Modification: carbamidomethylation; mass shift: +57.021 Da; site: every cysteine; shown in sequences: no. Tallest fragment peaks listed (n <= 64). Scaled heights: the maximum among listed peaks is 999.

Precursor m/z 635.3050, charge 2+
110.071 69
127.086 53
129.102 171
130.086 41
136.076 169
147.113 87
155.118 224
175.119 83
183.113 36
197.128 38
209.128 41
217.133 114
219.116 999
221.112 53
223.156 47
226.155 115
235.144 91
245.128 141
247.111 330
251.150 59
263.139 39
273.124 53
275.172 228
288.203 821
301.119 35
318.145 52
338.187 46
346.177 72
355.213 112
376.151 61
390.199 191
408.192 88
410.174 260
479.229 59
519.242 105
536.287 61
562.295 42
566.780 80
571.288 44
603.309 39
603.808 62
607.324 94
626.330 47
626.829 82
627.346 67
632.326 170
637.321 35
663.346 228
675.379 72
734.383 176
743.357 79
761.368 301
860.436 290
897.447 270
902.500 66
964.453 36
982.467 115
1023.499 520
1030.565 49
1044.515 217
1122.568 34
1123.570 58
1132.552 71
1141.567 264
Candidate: M(ox)VYVELEDGAK
Certainty: 0.99
Modifications: oxidation on M1 | Precursor mass error: -0.3 ppm | Backbone bonds with an ion: 9 of 10 | Residues the ladder does not order: G9-A10
Peak identities: 129.102 = y1-H2O; 130.086 = y1-NH3; 136.076 = Imm-Y; 147.113 = y1; 183.113 = b2-CH4SO; 219.116 = a2; 235.144 = internal VY-CO; 247.111 = b2; 263.139 = internal VY; 275.172 = y3; 346.177 = b3-CH4SO; 390.199 = y4; 410.174 = b3; 519.242 = y5; 603.309 = precursor-CH4SO^2; 632.326 = y6; 743.357 = y7-H2O; 761.368 = y7; 860.436 = y8; 1023.499 = y9; 1122.568 = y10
Another precursor seems to contribute: KPFYAPYDIR (2+, m/z 635.33): 175.119 = y1; 226.155 = b2; 288.203 = y2; 536.287 = b4; 607.324 = b5; 663.346 = y5; 734.383 = y6; 897.447 = y7; 982.467 = b8; 1044.515 = y8; 1141.567 = y9

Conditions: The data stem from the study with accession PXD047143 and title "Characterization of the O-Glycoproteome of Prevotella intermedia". The sample under study is from Prevotella intermedia ATCC 25611 = DSM 20706. Sample conditions: strain: ATCC 25611. Enzyme: trypsin. Run on Orbitrap Fusion Lumos.